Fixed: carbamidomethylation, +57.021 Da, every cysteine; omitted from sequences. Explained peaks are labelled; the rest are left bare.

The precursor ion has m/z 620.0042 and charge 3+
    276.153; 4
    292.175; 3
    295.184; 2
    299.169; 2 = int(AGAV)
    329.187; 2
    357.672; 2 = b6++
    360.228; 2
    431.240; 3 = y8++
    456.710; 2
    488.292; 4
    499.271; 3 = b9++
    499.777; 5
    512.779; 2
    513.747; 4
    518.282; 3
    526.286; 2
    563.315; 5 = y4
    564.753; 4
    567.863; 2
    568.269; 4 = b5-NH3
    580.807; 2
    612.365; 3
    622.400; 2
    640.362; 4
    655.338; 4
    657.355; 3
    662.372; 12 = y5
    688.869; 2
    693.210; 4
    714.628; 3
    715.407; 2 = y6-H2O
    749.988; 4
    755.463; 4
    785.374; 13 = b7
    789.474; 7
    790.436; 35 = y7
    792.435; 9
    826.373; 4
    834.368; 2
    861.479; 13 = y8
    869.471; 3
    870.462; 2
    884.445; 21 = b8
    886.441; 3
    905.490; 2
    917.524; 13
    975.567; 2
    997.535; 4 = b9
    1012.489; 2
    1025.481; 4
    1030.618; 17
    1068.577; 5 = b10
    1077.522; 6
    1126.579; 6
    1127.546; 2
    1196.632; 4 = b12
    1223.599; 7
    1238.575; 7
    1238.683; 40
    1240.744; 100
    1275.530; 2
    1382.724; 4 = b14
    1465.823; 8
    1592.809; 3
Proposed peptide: LREDAEAVLAGAVSSK[hydroxyisobutyryl]R
Probability: 0.90
Share of listed intensity explained: 29%
Cleavages seen: 8 of 16
Source protein: Mitochondrial coenzyme A transporter SLC25A42 (Slc25a42, Q8R0Y8)

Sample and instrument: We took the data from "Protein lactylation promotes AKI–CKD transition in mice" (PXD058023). Organism of origin: Mus musculus. The study asks whether protein lactylation drives the transition from acute kidney injury to chronic kidney disease in mice. Severe and moderate ischemic AKI models (35 or 25 min bilateral renal ischemia) were compared, and the lactylome of kidney tissue was profiled over time after injury. Sample conditions: material: kidney. Peptides were generated by digestion with trypsin. For these measurements the instrument was timsTOF Pro. The peak lists were processed by MaxQuant, which moves fragments of known charge to their 1+ m/z.